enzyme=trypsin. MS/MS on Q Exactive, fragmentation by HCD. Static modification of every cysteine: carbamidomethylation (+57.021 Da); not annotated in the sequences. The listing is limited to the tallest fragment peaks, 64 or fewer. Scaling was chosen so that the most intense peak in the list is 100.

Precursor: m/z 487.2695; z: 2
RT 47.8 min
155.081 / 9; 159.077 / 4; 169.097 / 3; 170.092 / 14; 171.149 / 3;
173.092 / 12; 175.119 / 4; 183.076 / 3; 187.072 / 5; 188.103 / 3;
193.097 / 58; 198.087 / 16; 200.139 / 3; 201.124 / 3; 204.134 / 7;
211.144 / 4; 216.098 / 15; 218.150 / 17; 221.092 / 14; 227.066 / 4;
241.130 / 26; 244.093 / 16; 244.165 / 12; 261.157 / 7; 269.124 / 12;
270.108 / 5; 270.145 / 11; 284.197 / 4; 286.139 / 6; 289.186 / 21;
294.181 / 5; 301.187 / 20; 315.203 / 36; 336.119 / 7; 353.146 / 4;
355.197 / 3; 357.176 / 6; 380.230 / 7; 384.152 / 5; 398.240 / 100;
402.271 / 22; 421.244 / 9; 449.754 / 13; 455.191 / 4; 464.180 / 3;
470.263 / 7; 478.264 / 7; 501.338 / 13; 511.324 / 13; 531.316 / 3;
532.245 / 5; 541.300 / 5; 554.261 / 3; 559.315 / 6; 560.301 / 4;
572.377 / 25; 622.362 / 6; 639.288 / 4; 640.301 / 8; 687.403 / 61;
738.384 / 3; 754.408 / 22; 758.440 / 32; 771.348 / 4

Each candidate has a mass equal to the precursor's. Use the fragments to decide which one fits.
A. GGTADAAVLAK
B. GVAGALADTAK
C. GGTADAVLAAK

Option C: GGTADAVLAAK.

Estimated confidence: high, 99%
Identified fragments:
687.403 → y7
758.440 → y8
572.377 → y6
402.271 → y4
289.186 → y3
218.150 → y2
198.087 → b3-H2O
216.098 → b3
449.754 → y10-H2O++
501.338 → y5
269.124 → b4-H2O
421.244 → y9-H2O++
478.264 → parent-H2O++
286.139 → int. DAV
357.176 → int. ADAV
384.152 → b5-H2O
284.197 → int. AVL
455.191 → b6-H2O
200.139 → y2-H2O
554.261 → b7-H2O
188.103 → a3
738.384 → b9-H2O
201.124 → y2-NH3
Likely also present: GYDQLPPGK [z=2] - y2 204.134, b2 221.092, y3 301.187, b3 336.119, y4 398.240, b4 464.180, y5 511.324, y7 754.408